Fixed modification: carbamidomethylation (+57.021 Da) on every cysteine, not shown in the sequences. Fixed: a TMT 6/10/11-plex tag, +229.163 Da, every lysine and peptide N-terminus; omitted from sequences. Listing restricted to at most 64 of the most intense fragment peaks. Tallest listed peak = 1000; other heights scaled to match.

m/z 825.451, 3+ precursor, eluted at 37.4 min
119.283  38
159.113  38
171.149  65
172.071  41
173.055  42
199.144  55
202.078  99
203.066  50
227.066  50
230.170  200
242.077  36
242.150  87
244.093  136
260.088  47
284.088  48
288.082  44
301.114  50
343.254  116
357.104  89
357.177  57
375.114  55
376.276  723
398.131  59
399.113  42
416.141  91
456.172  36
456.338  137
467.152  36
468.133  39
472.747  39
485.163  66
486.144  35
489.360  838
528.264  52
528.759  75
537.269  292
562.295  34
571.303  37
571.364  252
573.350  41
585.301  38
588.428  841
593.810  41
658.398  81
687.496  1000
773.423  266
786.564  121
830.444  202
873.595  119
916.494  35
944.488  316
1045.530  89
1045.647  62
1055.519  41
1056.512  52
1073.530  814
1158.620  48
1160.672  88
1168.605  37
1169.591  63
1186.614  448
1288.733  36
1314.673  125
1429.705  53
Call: ILDSN[Deamidated]GNELQDGDSVVVIK
Est. probability: 0.99
Competing matches: n/a
Calculated monoisotopic mass: 2473.3317 Da
Cleavages seen: 17 of 18
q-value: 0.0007
Precursor neutral mass: 2473.331 Da
Order not fixed by the main ion series: G12-D13
Marked peaks: 376.28 is y1, 489.36 is y2, 588.43 is y3, 687.50 is y4, 786.56 is y5, 873.60 is y6, 1045.65 is y8, 1160.67 is y9, 1288.73 is y10, 343.25 is b1, 456.34 is b2, 571.36 is b3, 658.40 is b4, 773.42 is b5, 830.44 is b6, 944.49 is b7, 1073.53 is b8, 1186.61 is b9, 1314.67 is b10, 1429.71 is b11, 1055.52 is b8-H2O, 1056.51 is b8-NH3, 1168.61 is b9-H2O, 1169.59 is b9-NH3, 916.49 is a7, 1045.53 is a8, 1158.62 is a9, 171.15 is int VV-CO, 172.07 is int GN, 173.06 is int N[Deamidated]G, 199.14 is int VV, 203.07 is int DS, 242.08 is int SN[Deamidated]G-H2O, 242.15 is int LQ, 244.09 is int NE, 260.09 is int SN[Deamidated]G, 288.08 is int DGD, 301.11 is int GNE, 357.18 is int NEL, 375.11 is int DSN[Deamidated]G, 416.14 is int N[Deamidated]GNE, 230.17 is cleaved tag

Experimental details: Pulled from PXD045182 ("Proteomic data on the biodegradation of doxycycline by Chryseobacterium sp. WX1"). Sample from Chryseobacterium sp. P567. The protein sample was treated with trypsin for digestion. Run on Orbitrap Exploris 480, fragmented with HCD.